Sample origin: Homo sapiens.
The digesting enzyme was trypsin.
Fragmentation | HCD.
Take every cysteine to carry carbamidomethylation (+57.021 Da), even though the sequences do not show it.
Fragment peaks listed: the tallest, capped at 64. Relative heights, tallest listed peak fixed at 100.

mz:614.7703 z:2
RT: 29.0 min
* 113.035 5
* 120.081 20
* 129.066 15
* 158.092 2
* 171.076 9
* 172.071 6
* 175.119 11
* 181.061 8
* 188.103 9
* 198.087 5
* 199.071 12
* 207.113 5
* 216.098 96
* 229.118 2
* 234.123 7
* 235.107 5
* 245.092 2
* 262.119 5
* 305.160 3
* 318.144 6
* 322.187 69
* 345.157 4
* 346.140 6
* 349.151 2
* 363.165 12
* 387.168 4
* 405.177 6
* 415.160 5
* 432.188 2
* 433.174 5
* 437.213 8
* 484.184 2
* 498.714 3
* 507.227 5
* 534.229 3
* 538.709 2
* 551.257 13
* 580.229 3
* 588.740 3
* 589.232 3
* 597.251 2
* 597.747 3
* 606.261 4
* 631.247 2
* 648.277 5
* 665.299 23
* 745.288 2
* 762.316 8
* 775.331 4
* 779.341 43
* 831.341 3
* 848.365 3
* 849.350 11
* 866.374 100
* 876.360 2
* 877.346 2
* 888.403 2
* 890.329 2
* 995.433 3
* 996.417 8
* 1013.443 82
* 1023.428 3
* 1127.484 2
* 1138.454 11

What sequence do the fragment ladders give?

A neutral mass of 1227.526 Da follows from the precursor at m/z 614.7703 with charge 2+.

For the y series, read from the C-terminus and start from water plus a proton (19.018):
y1 175.119: +156.101 = R
y2 322.187: +147.068 = F
y3 437.213: +115.026 = D
y4 551.257: +114.044 = N
y5 665.299: +114.042 = N
y6 779.341: +114.042 = N
y7 866.374: +87.033 = S
y8 1013.443: +147.069 = F
y9 1127.484: +114.041 = N
MH+ minus the last y ion: 101.05 = T

Start at 1.007 (a proton) and follow the b series from the N-terminus:
b2 216.098: +215.091 = possibly N + T, or Q + S
b3 363.165: +147.067 = F

The peptide that matches is TNFSNNNDFR, with a calculated mass of 1227.527 Da.

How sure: 0.99
Peaks accounted for:
175.119 → y1
322.187 → y2
437.213 → y3
551.257 → y4
665.299 → y5
779.341 → y6
866.374 → y7
1013.443 → y8
507.227 → y8 2+
1127.484 → y9
216.098 → b2
363.165 → b3
158.092 → y1-NH3
305.160 → y2-NH3
534.229 → y4-NH3
648.277 → y5-NH3
762.316 → y6-NH3
848.365 → y7-H2O
849.350 → y7-NH3
995.433 → y8-H2O
996.417 → y8-NH3
498.714 → y8-NH3 2+
198.087 → b2-H2O
199.071 → b2-NH3
345.157 → b3-H2O
346.140 → b3-NH3
432.188 → b4-H2O
433.174 → b4-NH3
890.329 → b8-NH3
188.103 → a2
606.261 → precursor-NH3 2+
207.113 → int. FS-CO
234.123 → int. NF-CO
235.107 → int. FS
262.119 → int. NF
349.151 → int. NFS
120.081 → F immonium